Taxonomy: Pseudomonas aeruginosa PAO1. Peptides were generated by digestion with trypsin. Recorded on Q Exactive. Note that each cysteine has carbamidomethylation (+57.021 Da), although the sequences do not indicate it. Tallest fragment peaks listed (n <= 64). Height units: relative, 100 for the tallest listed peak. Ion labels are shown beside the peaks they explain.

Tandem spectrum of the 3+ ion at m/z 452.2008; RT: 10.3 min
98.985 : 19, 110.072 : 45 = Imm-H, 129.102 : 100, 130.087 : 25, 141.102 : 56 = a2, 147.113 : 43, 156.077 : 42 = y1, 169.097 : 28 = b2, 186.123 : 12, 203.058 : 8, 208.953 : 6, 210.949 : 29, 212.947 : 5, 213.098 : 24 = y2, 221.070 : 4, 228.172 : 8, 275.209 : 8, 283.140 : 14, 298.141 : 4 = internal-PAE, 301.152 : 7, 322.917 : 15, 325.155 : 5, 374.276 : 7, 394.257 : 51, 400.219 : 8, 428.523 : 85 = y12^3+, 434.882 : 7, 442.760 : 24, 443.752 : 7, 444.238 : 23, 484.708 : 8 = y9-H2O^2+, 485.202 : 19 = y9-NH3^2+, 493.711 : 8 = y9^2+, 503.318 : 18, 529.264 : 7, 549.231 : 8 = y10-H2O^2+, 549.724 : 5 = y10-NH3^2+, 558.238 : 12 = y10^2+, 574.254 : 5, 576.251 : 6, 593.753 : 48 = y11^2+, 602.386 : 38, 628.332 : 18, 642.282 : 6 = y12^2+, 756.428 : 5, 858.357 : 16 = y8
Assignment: APAEQGGHEQHGH - 99%
Theoretical neutral mass: 1353.5810 Da
Error: -0.3 ppm
Explained intensity: 44%
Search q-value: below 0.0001
Observed mass: 1353.581 Da
Residues the ladder does not order: G6-H11